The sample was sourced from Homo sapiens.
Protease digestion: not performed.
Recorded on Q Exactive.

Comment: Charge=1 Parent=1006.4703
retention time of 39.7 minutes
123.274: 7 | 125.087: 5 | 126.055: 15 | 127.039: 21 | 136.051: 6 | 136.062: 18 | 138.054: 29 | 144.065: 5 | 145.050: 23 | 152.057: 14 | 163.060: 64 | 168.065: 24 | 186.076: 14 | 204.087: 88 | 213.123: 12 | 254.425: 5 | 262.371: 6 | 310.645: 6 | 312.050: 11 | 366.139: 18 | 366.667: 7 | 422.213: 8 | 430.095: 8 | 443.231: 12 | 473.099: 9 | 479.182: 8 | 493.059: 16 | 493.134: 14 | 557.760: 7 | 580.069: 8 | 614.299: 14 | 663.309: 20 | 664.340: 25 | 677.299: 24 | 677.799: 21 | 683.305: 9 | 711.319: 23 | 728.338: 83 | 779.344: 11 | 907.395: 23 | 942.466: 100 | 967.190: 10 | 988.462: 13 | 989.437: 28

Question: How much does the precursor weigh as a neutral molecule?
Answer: It comes to 1005.463 Da, via (m/z − 1.00728) × 1.

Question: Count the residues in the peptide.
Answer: Number of residues: 9.

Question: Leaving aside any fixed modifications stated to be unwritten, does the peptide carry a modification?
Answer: Reportable modification: yes; oxidation on M3.

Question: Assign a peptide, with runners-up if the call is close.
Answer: VPM[+15.9949]VGNNPY
Assignment confidence: 99%

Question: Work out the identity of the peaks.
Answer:
* 942.466 = parent-CH4SO+
* 728.338 = b7+
* 989.437 = parent-NH3+
* 664.340 = b7-CH4SO+
* 907.395 = y8+
* 663.309 = y6+
* 614.299 = b6+
* 988.462 = parent-H2O+
* 443.231 = b4+

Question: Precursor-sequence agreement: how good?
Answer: Computed m/z 1006.4662, giving +4.0 ppm error.

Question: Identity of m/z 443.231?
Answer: That peak, m/z 443.231, is b4+: the first 4 residues (VPMV), charge 1+.

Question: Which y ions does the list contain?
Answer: y6 and y8.

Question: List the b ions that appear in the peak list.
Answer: b4, b6 and b7.